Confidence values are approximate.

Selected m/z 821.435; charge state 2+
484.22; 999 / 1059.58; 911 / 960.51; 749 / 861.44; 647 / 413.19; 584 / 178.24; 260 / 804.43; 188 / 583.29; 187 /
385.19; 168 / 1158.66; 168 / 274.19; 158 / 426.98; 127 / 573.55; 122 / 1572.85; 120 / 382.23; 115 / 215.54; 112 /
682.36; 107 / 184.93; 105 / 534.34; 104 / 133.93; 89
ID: (pyro)-EGMIAVVVGSITNDVR
Match confidence: 40%
Competing matches: none in contention
Fragment ions: b5 at 484.22 | y10 at 1059.58 | y9 at 960.51 | y8 at 861.44 | b4 at 413.19 | y7 at 804.43 | b6 at 583.29 | a4 at 385.19 | y11 at 1158.66 | y2 at 274.19 | b7 at 682.36

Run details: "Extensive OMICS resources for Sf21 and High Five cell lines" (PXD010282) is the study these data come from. The study covers Spodoptera frugiperda and Trichoplusia ni. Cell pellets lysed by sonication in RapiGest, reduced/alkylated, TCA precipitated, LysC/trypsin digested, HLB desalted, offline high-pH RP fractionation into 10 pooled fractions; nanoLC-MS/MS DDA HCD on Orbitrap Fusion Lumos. Sample details: strain: High Five; material: cells; extract: tryptic peptides, high pH reversed-phase prefractionated; method: MaxQuant Andromeda peak list, HCD FTMS. Digestion: trypsin. Note that fragments of known charge are reported as if singly charged.